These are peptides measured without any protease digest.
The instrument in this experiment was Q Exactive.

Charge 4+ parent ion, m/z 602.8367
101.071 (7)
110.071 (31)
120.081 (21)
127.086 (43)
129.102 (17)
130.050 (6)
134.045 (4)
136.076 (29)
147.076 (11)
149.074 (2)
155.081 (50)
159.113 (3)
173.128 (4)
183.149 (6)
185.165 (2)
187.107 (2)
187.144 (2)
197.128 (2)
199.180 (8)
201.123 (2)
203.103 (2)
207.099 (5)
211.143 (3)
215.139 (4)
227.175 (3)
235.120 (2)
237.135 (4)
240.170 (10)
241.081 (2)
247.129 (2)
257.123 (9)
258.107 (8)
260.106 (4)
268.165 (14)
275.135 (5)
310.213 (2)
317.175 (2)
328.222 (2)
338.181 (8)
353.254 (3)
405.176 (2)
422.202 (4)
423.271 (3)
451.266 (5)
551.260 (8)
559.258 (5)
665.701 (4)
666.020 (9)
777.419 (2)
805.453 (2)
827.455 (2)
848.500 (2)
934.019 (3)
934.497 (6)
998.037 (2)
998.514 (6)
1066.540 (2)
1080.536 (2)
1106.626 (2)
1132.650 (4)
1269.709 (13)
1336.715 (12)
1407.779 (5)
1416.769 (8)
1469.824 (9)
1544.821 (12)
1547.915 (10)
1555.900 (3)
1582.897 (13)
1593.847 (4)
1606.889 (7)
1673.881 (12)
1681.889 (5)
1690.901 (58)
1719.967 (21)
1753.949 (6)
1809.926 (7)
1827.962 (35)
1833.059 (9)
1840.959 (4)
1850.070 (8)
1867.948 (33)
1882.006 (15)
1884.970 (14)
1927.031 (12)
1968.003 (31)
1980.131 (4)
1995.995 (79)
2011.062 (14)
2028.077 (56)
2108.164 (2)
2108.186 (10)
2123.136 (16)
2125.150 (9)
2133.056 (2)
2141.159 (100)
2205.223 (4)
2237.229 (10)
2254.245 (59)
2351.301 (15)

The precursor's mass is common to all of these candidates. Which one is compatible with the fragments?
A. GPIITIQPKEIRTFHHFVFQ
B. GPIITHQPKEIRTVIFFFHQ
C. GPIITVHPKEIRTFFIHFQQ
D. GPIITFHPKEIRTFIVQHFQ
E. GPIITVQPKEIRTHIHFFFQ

(C)
Counting the matched b and y ions gives 8 for A, 8 for B, 16 for C, 10 for D and 9 for E.

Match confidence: 0.99
Assignments: 147.076 -> y1, 275.135 -> y2, 422.202 -> y3, 559.258 -> y4, 1336.715 -> y10, 1593.847 -> y12, 1690.901 -> y13, 1827.962 -> y14, 1927.031 -> y15, 2028.077 -> y16, 2141.159 -> y17, 2254.245 -> y18, 2351.301 -> y19, 155.081 -> b2, 268.165 -> b3, 1850.070 -> b16, 130.050 -> y1-NH3, 257.123 -> y2-H2O, 258.107 -> y2-NH3, 405.176 -> y3-NH3, 1673.881 -> y13-NH3, 2011.062 -> y16-NH3, 2123.136 -> y17-H2O, 2237.229 -> y18-NH3, 1719.967 -> b15-NH3, 127.086 -> a2, 240.170 -> a3, 173.128 -> TV-CO internal, 183.149 -> PI-CO internal, 187.144 -> IT-CO internal, 197.128 -> IT-H2O internal, 199.180 -> II-CO internal, 201.123 -> TV internal, 211.143 -> PI internal, 215.139 -> IT internal, 227.175 -> II internal, 235.120 -> HP internal, 237.135 -> VH internal, 310.213 -> IIT-H2O internal, 328.222 -> IIT internal, 338.181 -> TVH internal, 451.266 -> ITVH internal, 101.071 -> Q immonium, 110.071 -> H immonium, 120.081 -> F immonium